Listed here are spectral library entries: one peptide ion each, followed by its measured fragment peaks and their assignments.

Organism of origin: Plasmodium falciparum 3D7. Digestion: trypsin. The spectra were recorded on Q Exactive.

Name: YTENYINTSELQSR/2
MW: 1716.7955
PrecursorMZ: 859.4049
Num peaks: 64
120.081 11
129.102 27
130.065 5
130.086 8
136.076 61 imm. Y
147.113 12
175.119 20 y1
185.165 12
192.102 20
198.088 5 int. NT-18
201.123 5
213.160 16
216.098 9 int. NT
221.128 6
226.082 10 int. EN-18
226.119 10
227.175 8
228.134 6 int. IN
230.081 7
233.092 5
237.124 22 a2
244.093 16 int. EN
244.129 5
247.108 26 b2-18
248.160 6
250.118 9 int. NY-28
262.151 11 y2
265.118 19 b2
277.153 5 int. YI
278.113 11 int. NY
339.203 6
343.209 6
344.124 5
345.141 13 int. TEN
355.163 5
357.213 5
376.150 13 b3-18
390.209 12 y3
407.156 9 int. ENY
463.182 8
480.210 6 a4
503.294 17 y4
508.205 16 b4
626.246 11
632.337 8 y5
643.272 8 a5
671.267 13 b5
719.369 27 y6
806.920 5
820.415 35 y7
841.427 5
916.447 8 y8-18
917.432 20 y8-17
934.458 100 y8
1026.477 5
1047.542 84 y9
1210.607 29 y10
1324.648 24 y11
1436.664 6 y12-17
1453.691 15 y12
1565.711 5
1613.838 12
1698.872 7
1715.877 18
ID confidence: almost certain, 99%

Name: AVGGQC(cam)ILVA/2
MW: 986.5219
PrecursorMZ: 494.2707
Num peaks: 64
70.066 4
72.082 100 imm. V
84.045 3 imm. Q-17
84.082 5
86.097 76 imm. L/I
90.056 9 y1
101.072 3 imm. Q
102.056 1
110.072 2
116.017 2
120.082 5
129.103 5
130.087 1
133.044 3 imm. C(cam)
136.077 4
143.119 28 a2
147.114 2
159.093 2
171.114 12 b2
175.120 2
185.166 4 int. LV-28
189.125 18 y2
201.125 1
213.161 3 int. LV
223.109 1
227.177 2 int. IL
243.110 4 int. GGQ
246.129 3 int. C(cam)I-28
254.152 1
260.137 2
274.124 4 int. C(cam)I
297.158 2
312.132 2
314.148 1
342.180 3 int. VGGQ
345.161 2
353.221 2
368.196 2
387.209 3 int. C(cam)IL
403.142 4 int. GGQC(cam)
408.191 1
410.242 1
413.218 3 b5
425.217 2
430.244 3
444.230 1
458.247 1
471.205 2
482.240 3
488.232 3
499.200 2
516.228 3
545.255 2 a6
556.223 2 b6-17
570.275 1
573.250 11 b6
587.264 2
595.324 1
629.311 2
641.312 2
658.339 5 a7
668.322 1 b7-18
686.334 6 b7
799.418 1 b8
ID confidence: highly likely, 90%

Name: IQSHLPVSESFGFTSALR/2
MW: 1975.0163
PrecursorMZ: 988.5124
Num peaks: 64
136.076 4
147.113 3
159.092 5
169.133 2 int. PV-28
175.119 6 y1
178.134 3
179.093 3
183.149 2 int. LP-28
187.144 1
197.103 8 int. SH-28
197.128 2 int. PV
201.123 3
202.082 1
207.087 2 int. SH-18
211.144 2 int. LP
215.139 2
216.098 1 int. QS
223.155 6 int. HL-28
225.098 15 int. SH
225.122 1 b2-17
228.134 1
242.124 2
242.150 5 b2
246.181 2
251.150 7 int. HL
283.103 3
310.212 2 int. LPV
320.171 2 int. SHL-18
329.181 3 b3
334.187 2
335.146 2 int. QSH-18
336.167 5
338.182 12 int. SHL
353.156 4 int. QSH
363.141 4
381.151 5
420.235 5
428.287 3
431.203 1
438.246 17 a4
446.272 1 y4
448.230 11 b4-18
451.265 2
456.317 2
466.241 29 b4
476.225 2
494.236 6
533.318 2
547.319 2 y5
551.330 21 a5
561.314 3 b5-18
579.324 21 b5
751.411 3 y7
898.476 2 y8
985.509 7 y9
1100.655 2
1114.555 2 y10
1201.583 8 y11
1300.652 3 y12
1353.678 1
1379.696 5 y13-18
1397.705 100 y13
1510.788 13 y14
1734.883 4 y16
ID confidence: almost certain, 99%